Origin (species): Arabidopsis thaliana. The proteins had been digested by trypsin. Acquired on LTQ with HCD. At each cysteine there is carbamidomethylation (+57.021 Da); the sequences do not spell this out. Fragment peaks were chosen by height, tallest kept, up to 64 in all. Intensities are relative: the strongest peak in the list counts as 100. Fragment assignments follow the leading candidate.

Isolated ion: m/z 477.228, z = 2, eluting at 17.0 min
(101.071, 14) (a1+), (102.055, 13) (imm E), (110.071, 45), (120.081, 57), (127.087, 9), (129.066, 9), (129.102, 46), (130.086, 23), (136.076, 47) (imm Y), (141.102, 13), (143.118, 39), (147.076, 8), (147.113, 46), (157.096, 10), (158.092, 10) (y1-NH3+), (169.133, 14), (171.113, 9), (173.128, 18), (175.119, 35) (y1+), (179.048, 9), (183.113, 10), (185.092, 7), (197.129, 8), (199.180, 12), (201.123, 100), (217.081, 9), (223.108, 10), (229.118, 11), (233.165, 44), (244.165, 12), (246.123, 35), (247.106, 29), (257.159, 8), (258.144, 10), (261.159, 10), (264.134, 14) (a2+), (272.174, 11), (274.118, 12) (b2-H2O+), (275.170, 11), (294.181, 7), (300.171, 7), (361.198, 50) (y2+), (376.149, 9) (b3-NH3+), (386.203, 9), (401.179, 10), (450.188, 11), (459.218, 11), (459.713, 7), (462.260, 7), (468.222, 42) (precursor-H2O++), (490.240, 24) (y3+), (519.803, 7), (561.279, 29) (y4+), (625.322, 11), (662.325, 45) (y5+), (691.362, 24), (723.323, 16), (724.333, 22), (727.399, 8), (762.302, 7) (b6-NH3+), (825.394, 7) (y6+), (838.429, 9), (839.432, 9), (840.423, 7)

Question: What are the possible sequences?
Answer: QYTAEWR
ID confidence: 0.99
Next best: none

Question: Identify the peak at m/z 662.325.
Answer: m/z 662.325: y5+, the last 5 residues (TAEWR), charge 1+.

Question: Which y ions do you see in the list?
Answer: y1, y2, y3, y4, y5 and y6.

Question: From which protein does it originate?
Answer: Valine--tRNA ligase, mitochondrial 1 (TWN2, P93736), residues 540 to 546; number of other genes with the same peptide: 4.

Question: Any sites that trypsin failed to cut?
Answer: Missed cleavages: none.